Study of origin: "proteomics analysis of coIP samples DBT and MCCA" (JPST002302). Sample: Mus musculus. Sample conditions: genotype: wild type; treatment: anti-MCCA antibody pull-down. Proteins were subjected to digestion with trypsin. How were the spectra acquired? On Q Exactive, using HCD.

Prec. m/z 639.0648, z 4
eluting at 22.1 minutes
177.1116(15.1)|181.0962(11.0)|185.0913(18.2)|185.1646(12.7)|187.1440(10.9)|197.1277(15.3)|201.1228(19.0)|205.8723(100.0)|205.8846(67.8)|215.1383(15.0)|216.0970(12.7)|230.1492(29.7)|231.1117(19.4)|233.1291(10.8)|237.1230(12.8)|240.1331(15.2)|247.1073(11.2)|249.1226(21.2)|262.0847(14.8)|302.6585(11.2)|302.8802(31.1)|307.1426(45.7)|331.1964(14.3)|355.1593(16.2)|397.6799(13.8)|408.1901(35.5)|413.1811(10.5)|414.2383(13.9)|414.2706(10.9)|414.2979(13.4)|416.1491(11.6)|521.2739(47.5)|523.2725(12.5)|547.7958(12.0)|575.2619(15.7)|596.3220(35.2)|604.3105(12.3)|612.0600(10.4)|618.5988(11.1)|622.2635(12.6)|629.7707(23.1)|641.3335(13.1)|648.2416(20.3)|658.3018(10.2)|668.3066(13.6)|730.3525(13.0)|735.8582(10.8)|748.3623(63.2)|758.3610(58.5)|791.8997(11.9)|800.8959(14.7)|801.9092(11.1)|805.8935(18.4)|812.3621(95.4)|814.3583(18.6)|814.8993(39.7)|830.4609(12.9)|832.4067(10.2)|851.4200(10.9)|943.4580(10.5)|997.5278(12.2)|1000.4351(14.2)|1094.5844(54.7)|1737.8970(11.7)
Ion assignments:
mz,ion
307.14,y2
408.19,y3
521.27,y4
668.31,y5
812.36,y7
230.15,b2
331.20,b3
575.26,b5
758.36,b13++
814.90,b14++
604.31,y5-CH4SO
748.36,y7-CH4SO
397.68,y7-H2O++
851.42,y15-NH3++
658.30,b6-CH4SO
805.89,b14-H2O++
Matches:
1) TKTEDM[+15.9949]ISQLHTNLLGSM[+15.9949]LTC[+57.0215]K (90%)
Modified residues: oxidation on M6, oxidation on M18 and carbamidomethylation on C21; Elemental formula: C105H181N29O38S3; Calculated mass: 2552.2284 Da; Share of listed intensity explained: 37%; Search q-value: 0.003; Source protein: 3-oxoacyl-[acyl-carrier-protein] reductase (Cbr4, Q91VT4)